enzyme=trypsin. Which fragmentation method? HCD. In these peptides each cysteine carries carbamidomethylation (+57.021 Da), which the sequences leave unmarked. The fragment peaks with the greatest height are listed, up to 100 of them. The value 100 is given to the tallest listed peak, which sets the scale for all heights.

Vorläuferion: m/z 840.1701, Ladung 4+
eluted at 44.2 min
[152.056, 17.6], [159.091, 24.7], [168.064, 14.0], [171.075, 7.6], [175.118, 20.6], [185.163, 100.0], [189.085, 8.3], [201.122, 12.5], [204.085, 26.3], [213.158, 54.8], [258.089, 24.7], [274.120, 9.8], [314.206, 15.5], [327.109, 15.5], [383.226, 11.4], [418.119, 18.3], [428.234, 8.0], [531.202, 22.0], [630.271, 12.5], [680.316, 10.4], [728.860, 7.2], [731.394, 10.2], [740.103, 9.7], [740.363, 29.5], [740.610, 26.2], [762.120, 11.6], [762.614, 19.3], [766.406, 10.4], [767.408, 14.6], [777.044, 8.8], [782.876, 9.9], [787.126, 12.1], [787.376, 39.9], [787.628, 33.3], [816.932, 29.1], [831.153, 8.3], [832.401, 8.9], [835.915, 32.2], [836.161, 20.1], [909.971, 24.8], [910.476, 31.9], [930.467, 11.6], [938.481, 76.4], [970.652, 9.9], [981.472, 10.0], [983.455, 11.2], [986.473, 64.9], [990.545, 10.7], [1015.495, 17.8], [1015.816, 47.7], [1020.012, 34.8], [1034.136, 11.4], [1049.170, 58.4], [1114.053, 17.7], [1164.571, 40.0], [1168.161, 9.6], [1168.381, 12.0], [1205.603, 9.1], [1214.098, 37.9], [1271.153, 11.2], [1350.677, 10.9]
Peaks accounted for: 175.118: y1, 766.406: y13++, 816.932: y14++, 909.971: y15++, 938.481: y16++, 1020.012: y17++, 1114.053: y19++, 1164.571: y20++, 1350.677: y23++, 986.473: y25+++, 1049.170: y27+++, 787.126: y27++++, 213.158: b2, 314.206: b3, 1205.603: y21-NH3++, 383.226: b4-H2O, 185.163: a2, 835.915: prec-NH3++++, 171.075: internal TS-H2O, 189.085: internal TS, 201.122: internal VT, 258.089: internal PC, 274.120: internal CI, 418.119: internal PCC, 531.202: internal PCCI, 630.271: internal PCCIV, 159.091: imm(W), 787.376: y27++++ M+1, 787.628: y27++++ M+2, 836.161: prec-NH3++++ M+1, 910.476: y15++ M+1
Match: LVTSPCCIVTSTYGWTANMERIMKAQALR (fairly high)
Modified residues: only the fixed ones
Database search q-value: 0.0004
Measured neutral mass: 3356.651 Da